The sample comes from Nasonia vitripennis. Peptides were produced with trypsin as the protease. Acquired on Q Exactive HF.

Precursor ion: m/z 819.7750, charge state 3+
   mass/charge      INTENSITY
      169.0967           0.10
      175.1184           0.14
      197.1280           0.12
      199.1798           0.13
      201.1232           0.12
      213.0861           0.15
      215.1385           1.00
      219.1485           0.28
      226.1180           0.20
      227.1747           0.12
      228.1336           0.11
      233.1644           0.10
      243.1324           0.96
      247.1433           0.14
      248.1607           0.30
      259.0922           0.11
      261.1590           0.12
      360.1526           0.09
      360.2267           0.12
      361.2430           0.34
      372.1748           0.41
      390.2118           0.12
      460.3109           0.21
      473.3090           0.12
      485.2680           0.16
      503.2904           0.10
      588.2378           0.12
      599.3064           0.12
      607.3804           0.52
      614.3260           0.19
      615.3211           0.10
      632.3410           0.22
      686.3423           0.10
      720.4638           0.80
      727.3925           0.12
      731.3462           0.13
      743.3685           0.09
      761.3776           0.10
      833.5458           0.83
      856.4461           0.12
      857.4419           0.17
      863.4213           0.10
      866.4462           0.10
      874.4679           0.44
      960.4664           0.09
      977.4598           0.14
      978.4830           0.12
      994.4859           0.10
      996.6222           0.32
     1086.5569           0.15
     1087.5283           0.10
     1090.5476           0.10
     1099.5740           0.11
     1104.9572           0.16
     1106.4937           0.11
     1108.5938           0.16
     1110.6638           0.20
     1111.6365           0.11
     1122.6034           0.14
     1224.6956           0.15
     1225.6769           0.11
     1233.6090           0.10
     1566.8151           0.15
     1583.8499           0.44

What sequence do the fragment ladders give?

At charge 3+, a precursor m/z of 819.7750 gives a neutral mass of 2456.303 Da.

y series, read from the C-terminus, starting from water plus a proton (19.018):
y2 248.1607: +229.1429 = possibly K + T (order not shown)
y3 361.2430: +113.0823 = L/I
y4 460.3109: +99.0679 = V
y5 607.3804: +147.0695 = F
y6 720.4638: +113.0834 = L/I
y7 833.5458: +113.0820 = L/I
y8 996.6222: +163.0764 = Y
y9 1110.6638: +114.0416 = N
y10 1224.6956: +114.0318 = N
y? 1583.8499: +359.1543 = a gap, left open
Mass difference, last y ion to MH+: 873.46 = a gap, left open

b ions: N-terminus first, starting mass one proton (1.007):
b2 243.1324: +242.1251 = possibly E + L/I, or K + N (order not shown)
b3 372.1748: +129.0424 = E
b4 485.2680: +113.0932 = L/I
b5 599.3064: +114.0384 = N
b6 727.3925: +128.0861 = K
b7 874.4679: +147.0754 = F
b9 1086.5569: +212.0890 = possibly D + P (order not shown)
b10 1233.6090: +147.0521 = F

The steps fix {242.1251}ELNKF{212.0890}FNNYLLFVL{229.1429}, where a mass stands for residues that they leave open. Any L could be I.

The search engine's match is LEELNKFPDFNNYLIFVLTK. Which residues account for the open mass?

Gap 242.1251 -> LE (242.127)
Gap 212.0890 -> PD (212.080)
Gap 229.1429 -> TK (229.143)
Whole peptide: calculated 2456.299 Da, measured 2456.303.

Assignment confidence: very high
Matched peaks:
215.14,a2
243.13,b2
833.55,y7
720.46,y6
607.38,y5
1583.85,y13
874.47,b7
372.17,b3
361.24,y3
996.62,y8
248.16,y2
219.15,internal-FV-CO
460.31,y4
1110.66,y9
857.44,b7-NH3
485.27,b4
1086.56,b9
1566.82,y13-NH3
213.09,internal-PD
1224.70,y10
247.14,internal-FV
731.35,b12++
199.18,internal-LI-CO
588.24,internal-PDFNN
360.23,internal-IFV
473.31,internal-LIFV
227.17,internal-LI
856.45,b7-H2O
261.16,internal-IF
727.39,b6
599.31,b5
390.21,internal-NKF
228.13,internal-LN
259.09,internal-EE
1099.57,y18-NH3++
233.16,internal-IF-CO
1233.61,b10
360.15,internal-FPD